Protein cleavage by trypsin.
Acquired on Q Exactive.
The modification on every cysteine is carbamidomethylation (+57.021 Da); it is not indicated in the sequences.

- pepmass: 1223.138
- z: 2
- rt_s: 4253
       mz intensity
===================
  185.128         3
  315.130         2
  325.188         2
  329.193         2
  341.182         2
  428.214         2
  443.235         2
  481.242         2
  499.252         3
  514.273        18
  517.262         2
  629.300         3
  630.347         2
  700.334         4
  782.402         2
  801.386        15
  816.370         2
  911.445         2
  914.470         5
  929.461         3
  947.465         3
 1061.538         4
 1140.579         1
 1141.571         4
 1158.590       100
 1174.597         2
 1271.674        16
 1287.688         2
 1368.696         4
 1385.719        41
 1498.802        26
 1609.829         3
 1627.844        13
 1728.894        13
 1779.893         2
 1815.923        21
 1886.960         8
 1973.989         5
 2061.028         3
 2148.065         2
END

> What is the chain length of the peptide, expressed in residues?
Its length is 24 residues.

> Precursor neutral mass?
2444.261 Da, calculated as (m/z − 1.00728) × 2.

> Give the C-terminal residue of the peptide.
Arginine (R).

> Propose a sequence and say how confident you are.
IALSSSASTEINLPFITADANGPR
Probability correct: 0.99

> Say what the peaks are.
185.128 = b2+, 325.188 = int NLP, 329.193 = y3+, 443.235 = y4+, 514.273 = y5+, 629.300 = y6+, 630.347 = b7+, 700.334 = y7+, 801.386 = y8+, 914.470 = y9+, 929.461 = b10-H2O+, 947.465 = b10+, 1061.538 = y10+, 1140.579 = y11-H2O+, 1141.571 = y11-NH3+, 1158.590 = y11+, 1174.597 = b12+, 1271.674 = y12+, 1287.688 = b13+, 1368.696 = y13-NH3+, 1385.719 = y13+, 1498.802 = y14+, 1609.829 = y15-H2O+, 1627.844 = y15+, 1728.894 = y16+, 1815.923 = y17+, 1886.960 = y18+, 1973.989 = y19+, 2061.028 = y20+, 2148.065 = y21+

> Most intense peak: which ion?
m/z 1158.590 is identified as y11+, representing the last 11 residues (PFITADANGPR), charge 1+.

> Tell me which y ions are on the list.
y3, y4, y5, y6, y7, y8, y9, y10, y11, y12, y13, y14, y15, y16, y17, y18, y19, y20 and y21.

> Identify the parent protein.
Chaperone protein DnaK (dnaK, A0A0B7GVT9, Treponema phagedenis), residues 265 to 288.

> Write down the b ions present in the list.
b2, b7, b10, b12 and b13.